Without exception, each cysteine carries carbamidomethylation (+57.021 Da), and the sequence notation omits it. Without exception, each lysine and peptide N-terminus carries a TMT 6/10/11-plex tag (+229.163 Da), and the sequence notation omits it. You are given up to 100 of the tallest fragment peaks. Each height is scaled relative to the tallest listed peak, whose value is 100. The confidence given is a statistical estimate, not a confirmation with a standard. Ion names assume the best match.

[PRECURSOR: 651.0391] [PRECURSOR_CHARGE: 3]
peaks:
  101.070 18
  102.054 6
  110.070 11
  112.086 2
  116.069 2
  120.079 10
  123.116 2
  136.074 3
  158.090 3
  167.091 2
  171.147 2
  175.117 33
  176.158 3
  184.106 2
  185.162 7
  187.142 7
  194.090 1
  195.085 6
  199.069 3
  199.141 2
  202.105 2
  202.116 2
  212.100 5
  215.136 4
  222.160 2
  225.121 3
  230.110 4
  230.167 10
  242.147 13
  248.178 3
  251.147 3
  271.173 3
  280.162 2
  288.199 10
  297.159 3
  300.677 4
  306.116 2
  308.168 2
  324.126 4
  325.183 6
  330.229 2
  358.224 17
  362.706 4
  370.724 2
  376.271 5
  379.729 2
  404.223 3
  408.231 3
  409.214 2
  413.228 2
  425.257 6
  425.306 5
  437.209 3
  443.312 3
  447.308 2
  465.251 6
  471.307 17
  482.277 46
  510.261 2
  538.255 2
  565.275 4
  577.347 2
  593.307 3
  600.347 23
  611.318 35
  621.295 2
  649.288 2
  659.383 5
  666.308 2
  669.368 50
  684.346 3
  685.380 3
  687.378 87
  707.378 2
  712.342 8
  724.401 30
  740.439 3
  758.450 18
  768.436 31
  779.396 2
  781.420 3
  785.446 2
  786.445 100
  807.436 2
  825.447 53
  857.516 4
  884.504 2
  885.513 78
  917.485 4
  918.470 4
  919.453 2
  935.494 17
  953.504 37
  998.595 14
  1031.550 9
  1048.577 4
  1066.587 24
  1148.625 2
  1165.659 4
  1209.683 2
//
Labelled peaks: imm(Q) = 101.070; imm(E) = 102.054; imm(H) = 110.070; imm(R-NH3) = 112.086; y1-NH3 = 158.090; int. GH-CO = 167.091; int. VV-CO = 171.147; y1 = 175.117; int. TL-CO = 187.142; int. GH = 195.085; int. VV = 199.141; int. QT-CO = 202.116; int. QT-H2O = 212.100; int. TL = 215.136; int. QT = 230.110; intact tag = 230.167; int. LQ = 242.147; int. HL = 251.147; y2-NH3 = 271.173; y2 = 288.199; y5-H2O^2 = 297.159; int. EGH-H2O = 306.116; int. GHL = 308.168; int. EGH = 324.126; a1 = 330.229; b1 = 358.224; y6^2 = 362.706; y7-H2O^2 = 404.223; y3-NH3 = 408.231; y7^2 = 413.228; y3 = 425.257; int. LEGH = 437.209; a2 = 443.312; y4-NH3 = 465.251; b2 = 471.307; y4 = 482.277; y5-H2O = 593.307; b3 = 600.347; y5 = 611.318; a4 = 659.383; b4-H2O = 669.368; b4 = 687.378; y6-NH3 = 707.378; y6 = 724.401; a5 = 758.450; b5-H2O = 768.436; b5 = 786.445; y7-H2O = 807.436; y7 = 825.447; a6 = 857.516; b6 = 885.513; y8-H2O = 935.494; y8 = 953.504; b7 = 998.595; y9-H2O = 1048.577; y9 = 1066.587; y10-NH3 = 1148.625; y10 = 1165.659; b9-H2O = 1209.683
Sequences that fit:
* QIESVVLQTLEGHLR	confident
Mods: only the fixed ones
Theoretical neutral mass: 1950.1101 Da
Error: -7.5 ppm
Matched intensity: 87%
Bonds covered: 14 of 14
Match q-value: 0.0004
Taxon: Nematostella vectensis
Observed mass: 1950.095 Da

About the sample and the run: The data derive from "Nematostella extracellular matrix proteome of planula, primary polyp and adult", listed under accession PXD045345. Material from Nematostella vectensis was analysed. Recorded for this sample: material: decellularized mesoglea (extracellular matrix). The protein sample was treated with trypsin for digestion. The mass spectrometer was Q Exactive.